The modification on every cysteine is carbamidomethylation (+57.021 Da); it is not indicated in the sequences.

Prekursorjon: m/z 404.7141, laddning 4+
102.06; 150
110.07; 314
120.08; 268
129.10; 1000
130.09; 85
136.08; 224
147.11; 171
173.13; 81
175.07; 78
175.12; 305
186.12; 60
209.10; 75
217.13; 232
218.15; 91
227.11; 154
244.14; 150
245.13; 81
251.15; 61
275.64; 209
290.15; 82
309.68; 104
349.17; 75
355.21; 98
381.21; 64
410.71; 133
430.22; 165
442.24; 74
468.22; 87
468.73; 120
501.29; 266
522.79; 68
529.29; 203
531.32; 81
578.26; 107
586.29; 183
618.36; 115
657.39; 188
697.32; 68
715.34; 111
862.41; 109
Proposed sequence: SRWVKPFEGSSHAK (firm, 99%)
Calculated monoisotopic mass: 1614.8267 Da
Precursor mass error: +0.4 ppm
Share of listed intensity explained: 62%
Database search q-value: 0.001
From protein: Small ribosomal subunit protein uS12 (DPMN_117613, A0A9D4GJB3)
Protein positions: 34-47
Peptide ends: one end was not made by the enzyme
Fragment assignments:
129.10 y1-H2O
110.07 imm. H
120.08 imm. F
501.29 a4
529.29 b4
657.39 b5
586.29 y6
147.11 y1
430.22 b3
227.11 b2-NH3
102.06 imm. E
244.14 b2
715.34 y7
862.41 y8
355.21 y3
218.15 y2
130.09 y1-NH3
349.17 y7-H2O++
442.24 y4
697.32 y7-H2O

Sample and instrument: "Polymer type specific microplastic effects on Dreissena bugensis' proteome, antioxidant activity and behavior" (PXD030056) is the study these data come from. Sample from Dreissena rostriformis bugensis. Experimental condition: material: digestive gland. Cleaved with trypsin. What were the spectra measured on? Q Exactive HF-X.